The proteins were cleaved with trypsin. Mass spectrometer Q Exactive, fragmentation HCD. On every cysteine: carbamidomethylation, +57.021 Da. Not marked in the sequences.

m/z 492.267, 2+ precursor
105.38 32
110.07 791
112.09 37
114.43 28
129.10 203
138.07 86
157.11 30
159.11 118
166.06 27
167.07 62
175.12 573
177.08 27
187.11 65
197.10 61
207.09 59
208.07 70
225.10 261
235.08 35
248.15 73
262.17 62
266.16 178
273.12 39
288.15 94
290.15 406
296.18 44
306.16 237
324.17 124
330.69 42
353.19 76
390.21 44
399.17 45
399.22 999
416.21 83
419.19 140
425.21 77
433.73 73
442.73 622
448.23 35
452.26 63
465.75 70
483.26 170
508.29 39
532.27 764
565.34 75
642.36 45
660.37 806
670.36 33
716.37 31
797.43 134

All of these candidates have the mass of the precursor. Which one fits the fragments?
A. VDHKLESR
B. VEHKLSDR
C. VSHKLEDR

Option C. Series b and y, matched ions: 2 for A, 3 for B and 13 for C.

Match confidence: 0.99
Peak assignments:
110.07 H immonium
112.09 R-NH3 immonium
157.11 y1-H2O
159.11 a2
175.12 y1
187.11 b2
197.10 int(SH-CO)
207.09 int(SH-H2O)
225.10 int(SH)
266.16 int(HK)
273.12 y2-NH3
290.15 y2
306.16 b3-H2O
324.17 b3
330.69 y5++
353.19 int(SHK)
390.21 y6-H2O++
399.22 y6++
419.19 y3
433.73 y7-H2O++
442.73 y7++
452.26 b4
483.26 precursor-H2O++
508.29 int(HKLE)
532.27 y4
565.34 b5
642.36 y5-H2O
660.37 y5
797.43 y6